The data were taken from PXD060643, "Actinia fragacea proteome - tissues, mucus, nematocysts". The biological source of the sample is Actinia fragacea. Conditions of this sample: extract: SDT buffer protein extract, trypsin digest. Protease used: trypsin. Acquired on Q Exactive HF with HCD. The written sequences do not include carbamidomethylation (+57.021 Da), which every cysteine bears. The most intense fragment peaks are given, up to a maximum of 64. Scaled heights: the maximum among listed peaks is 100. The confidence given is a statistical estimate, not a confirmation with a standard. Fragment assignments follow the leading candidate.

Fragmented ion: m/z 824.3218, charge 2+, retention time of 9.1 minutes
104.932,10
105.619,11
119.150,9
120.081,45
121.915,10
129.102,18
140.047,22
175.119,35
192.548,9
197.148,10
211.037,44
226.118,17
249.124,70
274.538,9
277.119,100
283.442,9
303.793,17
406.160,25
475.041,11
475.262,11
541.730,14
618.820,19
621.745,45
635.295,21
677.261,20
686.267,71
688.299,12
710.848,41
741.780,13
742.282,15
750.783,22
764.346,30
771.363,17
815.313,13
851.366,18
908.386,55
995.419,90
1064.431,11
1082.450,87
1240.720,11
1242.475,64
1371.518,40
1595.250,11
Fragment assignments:
  120.081 immonium F
  175.119 y1
  249.124 a2
  277.119 b2
  406.160 b3
  475.262 y4
  541.730 y10^2+
  621.745 y11^2+
  635.295 y5
  677.261 y12-H2O^2+
  686.267 y12^2+
  741.780 y13-H2O^2+
  742.282 y13-NH3^2+
  750.783 y13^2+
  815.313 precursor-H2O^2+
  851.366 y7
  908.386 y8
  995.419 y9
  1064.431 y10-H2O
  1082.450 y10
  1242.475 y11
  1371.518 y12
Interpretation: FEECSSGSECGKDR, confident, 99%
Mods: only the fixed ones; Calculated mass: 1646.6301 Da; Mass error: -0.6 ppm; Bond coverage: 10 of 13; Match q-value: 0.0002; Source protein: Uncharacterized protein LOC116295612 (LOC116295612, A0A6P8I3E8); Residues: 17-30; Observed mass: 1646.629 Da